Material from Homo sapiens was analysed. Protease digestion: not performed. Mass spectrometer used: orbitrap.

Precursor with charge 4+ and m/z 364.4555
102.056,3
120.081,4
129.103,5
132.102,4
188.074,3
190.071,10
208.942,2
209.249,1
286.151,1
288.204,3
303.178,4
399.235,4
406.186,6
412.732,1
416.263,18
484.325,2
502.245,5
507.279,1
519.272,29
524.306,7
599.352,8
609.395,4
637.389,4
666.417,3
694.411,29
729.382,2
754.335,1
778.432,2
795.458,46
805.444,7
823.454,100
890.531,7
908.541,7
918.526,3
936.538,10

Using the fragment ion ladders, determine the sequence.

With a charge of 4+, the precursor at m/z 364.4555 amounts to 1453.793 Da as a neutral molecule.

Stepping through the y ions from the C-terminus, beginning from water plus a proton (19.018):
y1 132.102: +113.084 = L/I
y2 288.204: +156.102 = R
y3 416.263: +128.059 = Q
y4 519.272: +103.009 = C
Gap between the last y ion and the whole peptide (MH+): 935.53 = a gap of unknown composition

b series, read from the N-terminus, starting from a proton (1.007):
b? 524.306: +523.299 = a gap of unknown composition
b? 637.389: +113.083 = L/I
b? 694.411: +57.022 = G
b? 823.454: +129.043 = E
b? 936.538: +113.084 = L/I

Together the steps give [523.299]LGELCQRL, with each open stretch written as its mass. Leu and Ile weigh the same, so both are written L.

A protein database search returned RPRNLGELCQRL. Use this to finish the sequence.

Gap 523.299 -> RPRN (523.298)
The whole peptide comes to 1453.794 Da, against 1453.793 measured.

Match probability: 99%
Assigned peaks: E immonium (102.056), y1 (132.102), y2 (288.204), y3-NH3 (399.235), y3 (416.263), y4-NH3 (502.245), b4-NH3 (507.279), y4 (519.272), b4 (524.306), a5 (609.395), b5 (637.389), a6 (666.417), b6 (694.411), a7 (795.458), b7-H2O (805.444), b7 (823.454), a8 (908.541), b8-H2O (918.526), b8 (936.538)